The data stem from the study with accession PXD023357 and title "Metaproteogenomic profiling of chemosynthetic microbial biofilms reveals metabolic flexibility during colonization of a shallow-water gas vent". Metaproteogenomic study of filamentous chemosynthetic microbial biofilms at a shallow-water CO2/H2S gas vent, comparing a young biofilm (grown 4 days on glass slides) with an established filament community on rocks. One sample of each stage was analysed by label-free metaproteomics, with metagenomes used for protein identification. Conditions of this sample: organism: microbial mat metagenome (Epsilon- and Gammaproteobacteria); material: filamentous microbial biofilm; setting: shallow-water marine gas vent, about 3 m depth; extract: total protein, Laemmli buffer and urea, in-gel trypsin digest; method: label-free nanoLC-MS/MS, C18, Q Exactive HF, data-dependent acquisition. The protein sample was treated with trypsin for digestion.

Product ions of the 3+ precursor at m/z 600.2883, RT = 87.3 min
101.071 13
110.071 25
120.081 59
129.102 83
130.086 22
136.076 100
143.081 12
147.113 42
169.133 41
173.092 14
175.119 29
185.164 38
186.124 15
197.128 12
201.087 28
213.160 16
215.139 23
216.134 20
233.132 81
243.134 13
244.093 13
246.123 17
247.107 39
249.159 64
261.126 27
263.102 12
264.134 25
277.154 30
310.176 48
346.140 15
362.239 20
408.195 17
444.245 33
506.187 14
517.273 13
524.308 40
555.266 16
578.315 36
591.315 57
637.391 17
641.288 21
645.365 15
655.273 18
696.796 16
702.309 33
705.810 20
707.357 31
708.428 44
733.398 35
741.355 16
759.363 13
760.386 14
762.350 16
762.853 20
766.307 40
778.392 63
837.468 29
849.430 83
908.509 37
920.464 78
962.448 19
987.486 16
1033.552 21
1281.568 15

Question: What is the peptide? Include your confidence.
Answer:
  M(ox)IFDDQLAAAESESKK: 99%

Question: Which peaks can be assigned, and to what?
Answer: 101.071 immonium Q; 120.081 immonium F; 129.102 y1-H2O; 130.086 y1-NH3; 147.113 y1; 197.128 b2-CH4SO; 233.132 a2; 261.126 b2; 362.239 y3; 408.195 b3; 506.187 int. FDDQ; 578.315 y5; 702.309 b6-CH4SO; 707.357 y6; 760.386 y7-H2O; 766.307 b6; 778.392 y7; 849.430 y8; 920.464 y9; 1033.552 y10